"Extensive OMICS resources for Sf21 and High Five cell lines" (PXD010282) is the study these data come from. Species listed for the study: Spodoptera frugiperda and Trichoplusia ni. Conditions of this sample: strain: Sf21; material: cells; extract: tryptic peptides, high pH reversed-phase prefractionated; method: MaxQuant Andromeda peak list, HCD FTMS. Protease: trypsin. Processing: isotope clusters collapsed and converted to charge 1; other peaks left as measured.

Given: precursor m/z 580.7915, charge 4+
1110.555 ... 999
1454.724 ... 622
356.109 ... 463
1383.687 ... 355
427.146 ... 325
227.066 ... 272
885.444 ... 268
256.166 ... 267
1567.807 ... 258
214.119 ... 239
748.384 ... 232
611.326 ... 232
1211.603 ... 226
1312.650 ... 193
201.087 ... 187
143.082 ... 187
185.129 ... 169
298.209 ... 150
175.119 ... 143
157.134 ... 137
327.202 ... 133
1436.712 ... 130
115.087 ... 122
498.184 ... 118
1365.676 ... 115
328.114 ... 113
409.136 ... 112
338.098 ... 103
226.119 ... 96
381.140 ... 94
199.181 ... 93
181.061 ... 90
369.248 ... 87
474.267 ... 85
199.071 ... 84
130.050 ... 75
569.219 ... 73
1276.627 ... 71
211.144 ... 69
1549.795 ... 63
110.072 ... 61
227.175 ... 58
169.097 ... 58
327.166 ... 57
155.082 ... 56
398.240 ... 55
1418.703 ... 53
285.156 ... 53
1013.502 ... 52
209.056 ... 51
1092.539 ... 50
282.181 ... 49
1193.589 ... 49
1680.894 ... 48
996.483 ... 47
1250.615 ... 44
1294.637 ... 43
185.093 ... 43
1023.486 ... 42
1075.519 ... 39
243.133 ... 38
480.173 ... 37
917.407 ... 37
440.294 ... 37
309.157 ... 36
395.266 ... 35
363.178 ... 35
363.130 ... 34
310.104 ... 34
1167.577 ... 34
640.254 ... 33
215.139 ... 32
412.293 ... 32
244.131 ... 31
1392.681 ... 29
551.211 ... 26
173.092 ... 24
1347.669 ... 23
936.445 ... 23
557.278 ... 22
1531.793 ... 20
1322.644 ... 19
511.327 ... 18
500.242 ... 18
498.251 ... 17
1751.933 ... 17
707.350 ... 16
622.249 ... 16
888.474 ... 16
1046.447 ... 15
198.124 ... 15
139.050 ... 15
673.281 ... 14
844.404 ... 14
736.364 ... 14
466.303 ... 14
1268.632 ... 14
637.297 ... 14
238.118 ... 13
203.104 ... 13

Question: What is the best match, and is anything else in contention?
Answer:
#1 [-17.0265]-QDEAAAALLAATTPQHHHVAER [0.99]

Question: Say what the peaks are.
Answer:
ion	m/z
imm(H)	110.072
internal AA-CO	115.087
internal AA	143.082
internal AT-H2O	155.082
internal AL-CO	157.134
internal AT	173.092
y1	175.119
internal TT-H2O	185.093
internal AL	185.129
internal PQ-CO	198.124
a2	199.071
internal LL-CO	199.181
internal EA	201.087
internal TT	203.104
b2-H2O	209.056
internal AAA	214.119
internal PQ	226.119
b2	227.066
internal LL	227.175
internal AAT	244.131
internal AAL	256.166
internal AAAA	285.156
internal TPQ-H2O	309.157
internal TPQ	327.166
internal AAAL	327.202
a3	328.114
b3-H2O	338.098
b3	356.109
internal PQH	363.178
internal AALL	369.248
b4-H2O	409.136
b4	427.146
y4	474.267
b5-H2O	480.173
b5	498.184
y8-H2O++	498.251
b6-H2O	551.211
b6	569.219
y5	611.326
b7-H2O	622.249
internal PQHHH	637.297
b7	640.254
internal PQHHHV	736.364
y6	748.384
y7	885.444
y8-NH3	996.483
y8	1013.502
y9	1110.555
y10	1211.603
y11-H2O	1294.637
y11	1312.650
y12-H2O	1365.676
y12	1383.687
y13-H2O	1436.712
y13	1454.724
y14-H2O	1549.795
y14	1567.807
y15	1680.894
y16	1751.933